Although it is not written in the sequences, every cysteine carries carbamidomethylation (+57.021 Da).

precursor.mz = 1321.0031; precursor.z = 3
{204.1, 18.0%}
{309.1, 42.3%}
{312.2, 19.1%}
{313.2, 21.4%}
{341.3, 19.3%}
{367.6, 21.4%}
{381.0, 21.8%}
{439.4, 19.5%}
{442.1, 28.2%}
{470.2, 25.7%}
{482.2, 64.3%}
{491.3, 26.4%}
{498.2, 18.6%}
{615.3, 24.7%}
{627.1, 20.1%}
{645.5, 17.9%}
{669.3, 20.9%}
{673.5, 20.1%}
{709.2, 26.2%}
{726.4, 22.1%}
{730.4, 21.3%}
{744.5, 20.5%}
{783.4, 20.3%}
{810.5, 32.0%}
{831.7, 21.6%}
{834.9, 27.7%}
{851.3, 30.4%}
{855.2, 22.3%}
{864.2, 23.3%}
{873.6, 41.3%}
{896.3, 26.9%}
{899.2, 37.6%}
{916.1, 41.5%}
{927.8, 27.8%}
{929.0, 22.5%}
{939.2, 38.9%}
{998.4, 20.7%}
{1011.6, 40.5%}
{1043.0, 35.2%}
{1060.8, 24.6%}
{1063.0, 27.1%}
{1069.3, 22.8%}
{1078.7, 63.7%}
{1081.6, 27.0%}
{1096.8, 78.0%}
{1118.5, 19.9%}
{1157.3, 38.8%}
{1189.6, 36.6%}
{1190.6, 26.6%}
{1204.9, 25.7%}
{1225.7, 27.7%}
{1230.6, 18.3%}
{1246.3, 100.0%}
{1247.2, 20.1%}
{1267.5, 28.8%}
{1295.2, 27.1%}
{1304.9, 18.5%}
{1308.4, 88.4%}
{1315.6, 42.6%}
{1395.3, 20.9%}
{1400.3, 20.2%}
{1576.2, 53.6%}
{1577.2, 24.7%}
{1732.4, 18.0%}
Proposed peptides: unassigned
Observed mass: 3959.987 Da

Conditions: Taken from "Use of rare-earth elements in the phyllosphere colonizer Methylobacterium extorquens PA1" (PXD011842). Source species: Methylorubrum extorquens PA1. Recorded for this sample: strain: PA1; material: bacterial cells. Protein digestion was performed with trypsin. Acquired on Orbitrap Fusion with HCD. Fragments were measured at unit resolution, so match them within 0.5 m/z.